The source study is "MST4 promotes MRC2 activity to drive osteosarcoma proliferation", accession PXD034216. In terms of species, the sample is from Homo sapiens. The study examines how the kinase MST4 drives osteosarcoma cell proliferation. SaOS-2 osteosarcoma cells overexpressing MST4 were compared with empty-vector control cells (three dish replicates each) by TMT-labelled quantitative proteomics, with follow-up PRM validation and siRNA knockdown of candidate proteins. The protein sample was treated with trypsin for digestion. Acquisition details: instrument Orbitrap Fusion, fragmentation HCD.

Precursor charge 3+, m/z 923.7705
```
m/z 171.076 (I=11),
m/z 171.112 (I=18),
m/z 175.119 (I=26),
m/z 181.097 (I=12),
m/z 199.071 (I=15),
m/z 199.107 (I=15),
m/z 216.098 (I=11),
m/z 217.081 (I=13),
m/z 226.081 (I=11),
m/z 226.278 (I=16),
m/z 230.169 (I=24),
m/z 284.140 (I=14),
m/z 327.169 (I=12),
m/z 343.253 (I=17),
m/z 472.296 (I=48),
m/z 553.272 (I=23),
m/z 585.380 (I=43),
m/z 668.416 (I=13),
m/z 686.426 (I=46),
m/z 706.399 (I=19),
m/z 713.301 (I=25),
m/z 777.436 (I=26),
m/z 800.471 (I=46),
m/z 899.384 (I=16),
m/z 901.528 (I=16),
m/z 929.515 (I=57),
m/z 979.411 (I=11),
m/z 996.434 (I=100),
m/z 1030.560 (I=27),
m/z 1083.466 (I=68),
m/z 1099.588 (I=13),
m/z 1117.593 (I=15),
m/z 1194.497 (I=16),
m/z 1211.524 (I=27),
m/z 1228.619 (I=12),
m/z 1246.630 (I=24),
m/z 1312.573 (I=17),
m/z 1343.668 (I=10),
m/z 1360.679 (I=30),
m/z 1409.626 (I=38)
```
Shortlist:
#1 [TMT6plex]-LELTNETSENPTQSPWC[Carbamidomethyl]SQYR [almost certain, 99%]
Mods: a TMT 6/10/11-plex tag on the N-terminus and carbamidomethylation on C17
Molecular formula: C115[13C]4H182N31[15N]O42S
Precursor error: -0.6 ppm
Cleavages seen: 18 of 20
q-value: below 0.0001
Neutral mass: 2768.290 Da
Annotated peaks: 996.43 = y7; 1083.47 = y8; 929.52 = b6; 472.30 = b2; 686.43 = b4; 800.47 = b5; 585.38 = b3; 1409.63 = y11; 1360.68 = b10; 1030.56 = b7; 1211.52 = y9; 175.12 = y1; 713.30 = y5; 1246.63 = b9; 230.17 = intact tag; 553.27 = y4; 171.11 = int(PT-CO); 343.25 = b1; 1312.57 = y10; 899.38 = y6; 1194.50 = y9-NH3; 199.07 = int(SE-H2O); 199.11 = int(PT); 1117.59 = b8; 284.14 = int(PW); 1099.59 = b8-H2O; 217.08 = int(SE); 668.42 = b4-H2O; 1228.62 = b9-H2O; 327.17 = int(PTQ); 181.10 = int(PT-H2O); 979.41 = y7-NH3; 216.10 = int(TN)